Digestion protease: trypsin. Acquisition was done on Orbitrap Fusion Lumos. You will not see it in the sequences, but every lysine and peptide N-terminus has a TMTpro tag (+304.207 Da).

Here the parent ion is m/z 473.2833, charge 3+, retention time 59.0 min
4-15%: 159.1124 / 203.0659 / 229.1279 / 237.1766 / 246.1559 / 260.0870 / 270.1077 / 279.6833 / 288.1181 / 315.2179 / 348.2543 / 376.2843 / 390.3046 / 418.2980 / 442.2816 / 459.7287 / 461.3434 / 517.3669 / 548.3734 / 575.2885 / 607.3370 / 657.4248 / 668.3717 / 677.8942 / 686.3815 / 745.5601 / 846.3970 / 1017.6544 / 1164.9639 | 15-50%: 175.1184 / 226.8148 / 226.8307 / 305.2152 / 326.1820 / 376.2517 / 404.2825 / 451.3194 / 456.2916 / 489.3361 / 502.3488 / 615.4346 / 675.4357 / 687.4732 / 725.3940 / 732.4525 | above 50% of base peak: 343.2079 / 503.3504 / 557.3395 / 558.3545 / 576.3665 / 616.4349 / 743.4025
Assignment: ALSVGETLPAR (prob. 0.99)
Molecular formula: C56[13C]7H109N15[15N]2O19 | Precursor mass error: +1.4 ppm | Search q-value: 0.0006 | Observed mass: 1416.828 Da
Assignments:
175.1184 → y1
246.1559 → y2
343.2079 → y3
456.2916 → y4
557.3395 → y5
686.3815 → y6
743.4025 → y7
376.2517 → b1
489.3361 → b2
576.3665 → b3
675.4357 → b4
732.4525 → b5
229.1279 → y2-NH3
326.1820 → y3-NH3
668.3717 → y6-H2O
725.3940 → y7-H2O
558.3545 → b3-H2O
657.4248 → b4-H2O
348.2543 → a1
461.3434 → a2
548.3734 → a3
270.1077 → internal-GET-H2O
288.1181 → internal-GET
305.2152 → whole tag